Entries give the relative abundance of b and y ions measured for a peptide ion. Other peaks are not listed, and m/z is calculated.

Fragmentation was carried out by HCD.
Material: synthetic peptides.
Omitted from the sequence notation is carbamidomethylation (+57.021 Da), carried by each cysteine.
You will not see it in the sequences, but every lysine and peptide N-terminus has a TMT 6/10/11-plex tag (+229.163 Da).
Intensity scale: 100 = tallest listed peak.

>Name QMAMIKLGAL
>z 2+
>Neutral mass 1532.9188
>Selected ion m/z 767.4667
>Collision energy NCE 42
| mass | I | label |
| ---: | ---: | ---: |
| 132.102 | 2 | y1 |
| 358.229 | 100 | b1 |
| 489.269 | 59 | b2 |
| 560.306 | 88 | b3 |
| 581.348 | 44 | b6++ |
| 637.890 | 12 | b7++ |
| 666.401 | 19 | b8++ |
| 691.347 | 98 | b4 |
| 701.919 | 7 | b9++ |
| 730.502 | 31 | y5 |
| 804.431 | 51 | b5 |
| 843.586 | 11 | y6 |
| 974.627 | 9 | y7 |
| 1045.664 | 12 | y8 |
| 1176.705 | 10 | y9 |

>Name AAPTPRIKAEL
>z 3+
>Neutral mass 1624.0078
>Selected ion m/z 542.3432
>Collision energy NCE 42
| mass | I | label |
| ---: | ---: | ---: |
| 132.102 | 3 | y1 |
| 301.207 | 41 | b1 |
| 372.244 | 100 | b2 |
| 412.253 | 10 | b6++ |
| 469.297 | 5 | b3 |
| 528.342 | 15 | y7++ |
| 570.345 | 40 | b4 |
| 627.393 | 13 | y9++ |
| 662.911 | 16 | y10++ |
| 689.440 | 20 | y4 |
| 802.524 | 11 | y5 |
| 936.583 | 2 | b7 |
| 1253.778 | 2 | y9 |

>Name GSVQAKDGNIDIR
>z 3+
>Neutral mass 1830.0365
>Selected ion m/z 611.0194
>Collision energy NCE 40
| mass | I | label |
| ---: | ---: | ---: |
| 175.119 | 56 | y1 |
| 287.192 | 6 | b1 |
| 288.203 | 100 | y2 |
| 374.224 | 15 | b2 |
| 403.230 | 4 | y3 |
| 473.292 | 16 | b3 |
| 515.326 | 9 | b6++ |
| 516.314 | 2 | y4 |
| 572.840 | 22 | b7++ |
| 580.335 | 3 | y8++ |
| 601.351 | 25 | b4 |
| 615.854 | 3 | y9++ |
| 630.357 | 2 | y5 |
| 658.372 | 29 | b9++ |
| 672.388 | 10 | b5 |
| 679.883 | 3 | y10++ |
| 687.378 | 38 | y6 |
| 714.914 | 5 | b10++ |
| 729.417 | 3 | y11++ |
| 772.428 | 48 | b11++ |
| 772.933 | 37 | y12++ |
| 802.405 | 8 | y7 |
| 828.970 | 8 | b12++ |
| 1230.700 | 2 | y9 |

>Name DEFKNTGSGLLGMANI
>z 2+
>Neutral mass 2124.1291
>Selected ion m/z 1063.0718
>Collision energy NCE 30
| mass | I | label |
| ---: | ---: | ---: |
| 246.145 | 9 | y2 |
| 317.182 | 5 | y3 |
| 345.197 | 16 | b1 |
| 474.240 | 9 | b2 |
| 505.244 | 3 | y5 |
| 618.328 | 6 | y6 |
| 669.359 | 7 | b8++ |
| 697.869 | 11 | b9++ |
| 754.411 | 52 | b10++ |
| 810.953 | 87 | b11++ |
| 839.464 | 100 | b12++ |
| 890.977 | 21 | y15++ |
| 904.984 | 95 | b13++ |
| 932.487 | 5 | y10 |
| 940.503 | 98 | b14++ |
| 978.566 | 4 | b4 |
| 997.524 | 84 | b15++ |
| 1092.609 | 5 | b5 |
| 1193.657 | 4 | b6 |
| 1250.678 | 4 | b7 |
| 1337.710 | 3 | b8 |
| 1394.732 | 3 | b9 |
| 1507.816 | 9 | b10 |
| 1620.900 | 8 | b11 |
| 1808.962 | 3 | b13 |

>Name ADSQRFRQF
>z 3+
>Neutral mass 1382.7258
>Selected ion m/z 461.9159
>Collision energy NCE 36
| mass | I | label |
| ---: | ---: | ---: |
| 166.086 | 15 | y1 |
| 294.145 | 2 | y2 |
| 301.207 | 16 | b1 |
| 394.217 | 15 | b5++ |
| 416.234 | 100 | b2 |
| 441.241 | 1 | y6++ |
| 450.246 | 15 | y3 |
| 467.751 | 11 | b6++ |
| 484.757 | 34 | y7++ |
| 503.266 | 20 | b3 |
| 542.270 | 10 | y8++ |
| 545.801 | 7 | b7++ |
| 597.314 | 24 | y4 |
| 631.325 | 11 | b4 |
| 934.494 | 2 | b6 |

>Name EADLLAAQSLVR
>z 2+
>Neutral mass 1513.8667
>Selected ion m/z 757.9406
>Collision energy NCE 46
| mass | I | label |
| ---: | ---: | ---: |
| 175.119 | 57 | y1 |
| 274.187 | 7 | y2 |
| 359.213 | 32 | b1 |
| 387.271 | 6 | y3 |
| 430.250 | 11 | b2 |
| 474.303 | 7 | y4 |
| 545.277 | 100 | b3 |
| 602.362 | 3 | y5 |
| 658.361 | 66 | b4 |
| 673.399 | 4 | y6 |
| 744.436 | 6 | y7 |
| 771.445 | 36 | b5 |
| 842.482 | 22 | b6 |
| 857.520 | 4 | y8 |
| 913.519 | 8 | b7 |
| 970.604 | 15 | y9 |
| 1041.578 | 2 | b8 |
| 1085.631 | 2 | y10 |
| 1156.668 | 3 | y11 |
| 1340.762 | 1 | b11 |

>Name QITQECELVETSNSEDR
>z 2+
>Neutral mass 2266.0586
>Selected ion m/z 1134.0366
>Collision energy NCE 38
| mass | I | label |
| ---: | ---: | ---: |
| 175.119 | 49 | y1 |
| 290.146 | 17 | y2 |
| 358.229 | 100 | b1 |
| 419.188 | 3 | y3 |
| 471.313 | 39 | b2 |
| 506.221 | 6 | y4 |
| 572.361 | 20 | b3 |
| 620.263 | 5 | y5 |
| 700.419 | 17 | b4 |
| 707.295 | 9 | y6 |
| 808.343 | 21 | y7 |
| 829.462 | 19 | b5 |
| 937.386 | 13 | y8 |
| 989.492 | 7 | b6 |
| 1036.454 | 9 | y9 |
| 1118.535 | 17 | b7 |
| 1149.538 | 8 | y10 |
| 1231.619 | 12 | b8 |
| 1278.581 | 3 | y11 |
| 1330.687 | 5 | b9 |
| 1438.611 | 7 | y12 |
| 1459.730 | 3 | b10 |
| 1567.654 | 3 | y13 |
| 1695.713 | 1 | y14 |
| 1796.760 | 4 | y15 |